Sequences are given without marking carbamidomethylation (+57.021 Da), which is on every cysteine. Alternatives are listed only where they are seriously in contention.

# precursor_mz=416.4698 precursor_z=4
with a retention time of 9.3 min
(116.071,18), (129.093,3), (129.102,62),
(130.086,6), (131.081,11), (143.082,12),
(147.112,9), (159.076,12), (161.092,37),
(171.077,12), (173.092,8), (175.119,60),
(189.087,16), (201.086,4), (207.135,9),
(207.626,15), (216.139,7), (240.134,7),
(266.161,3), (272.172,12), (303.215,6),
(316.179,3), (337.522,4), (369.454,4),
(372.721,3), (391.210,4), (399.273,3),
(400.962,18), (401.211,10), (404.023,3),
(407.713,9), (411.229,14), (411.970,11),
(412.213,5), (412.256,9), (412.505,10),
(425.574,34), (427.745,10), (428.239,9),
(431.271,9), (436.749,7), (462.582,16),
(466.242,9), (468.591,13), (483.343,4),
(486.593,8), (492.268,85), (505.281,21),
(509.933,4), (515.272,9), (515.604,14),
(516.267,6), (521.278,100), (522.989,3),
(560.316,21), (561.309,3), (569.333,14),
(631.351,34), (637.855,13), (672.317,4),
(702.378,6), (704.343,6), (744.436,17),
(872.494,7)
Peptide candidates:
1. TSAEHKHQLAEQKR: 0.90
Modified residues: none; Elemental formula: C69H115N25O23; Theoretical neutral mass: 1661.8598 Da; Cleavages seen: 13 of 13; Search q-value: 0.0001; Source protein: E3 ubiquitin-protein ligase NRDP1 (RNF41, Q9H4P4); Taxon: Homo sapiens
Interpreted peaks: y13(3+) (521.278), y12(3+) (492.268), y1 (175.119), a2 (161.092), y10(3+) (425.574), y5 (631.351), y8(2+) (505.281), y4 (560.316), y6 (744.436), b2 (189.087), y3-NH3(2+) (207.626), y9(2+) (569.333), y10(2+) (637.855), y11(3+) (468.591), internal SA (159.076), b2-H2O (171.077), p-H2O(4+) (411.970), internal SA-CO (131.081), y7-H2O(2+) (427.745), internal AEHK (466.242), y3 (431.271), y7-NH3(2+) (428.239), internal AE-CO (173.092), y7 (872.494), y7(2+) (436.749), y3(2+) (216.139), y2 (303.215), y11(2+) (702.378), p-NH3(4+) (412.213), y13(4+) (391.210), y12(4+) (369.454), internal AE (201.086), b12-NH3(2+) (672.317), internal HK (266.161), y5(2+) (316.179), y6(2+) (372.721)

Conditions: Species: Homo sapiens. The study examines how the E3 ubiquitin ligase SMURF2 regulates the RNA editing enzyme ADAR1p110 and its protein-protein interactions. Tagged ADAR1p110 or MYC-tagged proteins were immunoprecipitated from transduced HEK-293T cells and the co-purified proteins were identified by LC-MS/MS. Experimental condition: strain: HEK-293T; material: cells. Cleaved with trypsin. Spectra were recorded on Q Exactive using HCD fragmentation.